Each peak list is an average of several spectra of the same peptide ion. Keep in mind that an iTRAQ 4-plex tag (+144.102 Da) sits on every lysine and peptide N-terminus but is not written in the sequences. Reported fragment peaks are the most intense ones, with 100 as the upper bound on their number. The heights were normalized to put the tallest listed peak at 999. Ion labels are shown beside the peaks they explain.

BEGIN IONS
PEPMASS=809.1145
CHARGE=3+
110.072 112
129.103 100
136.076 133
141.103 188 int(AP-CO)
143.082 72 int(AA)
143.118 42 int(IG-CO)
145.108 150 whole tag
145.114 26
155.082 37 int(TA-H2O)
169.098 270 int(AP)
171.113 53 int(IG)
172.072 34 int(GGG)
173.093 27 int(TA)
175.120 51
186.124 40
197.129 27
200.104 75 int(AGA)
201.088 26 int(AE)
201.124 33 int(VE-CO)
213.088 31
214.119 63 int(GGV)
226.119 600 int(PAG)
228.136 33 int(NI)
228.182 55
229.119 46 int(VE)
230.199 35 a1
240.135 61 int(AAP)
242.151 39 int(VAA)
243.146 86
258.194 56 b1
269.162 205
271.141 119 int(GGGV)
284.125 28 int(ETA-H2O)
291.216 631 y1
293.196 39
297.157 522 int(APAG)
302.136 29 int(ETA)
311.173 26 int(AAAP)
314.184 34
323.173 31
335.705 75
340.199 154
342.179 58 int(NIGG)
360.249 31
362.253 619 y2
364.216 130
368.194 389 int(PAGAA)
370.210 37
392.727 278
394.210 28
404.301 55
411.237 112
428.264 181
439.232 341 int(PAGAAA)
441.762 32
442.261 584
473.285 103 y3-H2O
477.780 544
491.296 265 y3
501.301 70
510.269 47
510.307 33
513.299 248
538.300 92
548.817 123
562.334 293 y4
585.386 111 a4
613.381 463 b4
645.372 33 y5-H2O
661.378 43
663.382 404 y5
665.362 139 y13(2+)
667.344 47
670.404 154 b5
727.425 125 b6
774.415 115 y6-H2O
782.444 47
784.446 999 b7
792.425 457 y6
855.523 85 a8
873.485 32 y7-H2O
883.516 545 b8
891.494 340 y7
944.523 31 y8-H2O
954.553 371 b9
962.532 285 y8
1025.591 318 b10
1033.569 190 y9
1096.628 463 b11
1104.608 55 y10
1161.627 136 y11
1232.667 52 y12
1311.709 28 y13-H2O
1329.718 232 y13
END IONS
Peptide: LQNIGGGVAAAPAGAAAVETAEAK
Probability: 99%
PTMs: only the fixed ones
Formula: C99[13C]6H177N29[15N]2O34
Bond coverage: 21 of 23
From protein: Large ribosomal subunit protein P2 (MAL3P3.19, O00806)
Taxon: Plasmodium falciparum

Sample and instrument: In terms of species, the sample is from Plasmodium falciparum. Fragmentation: HCD.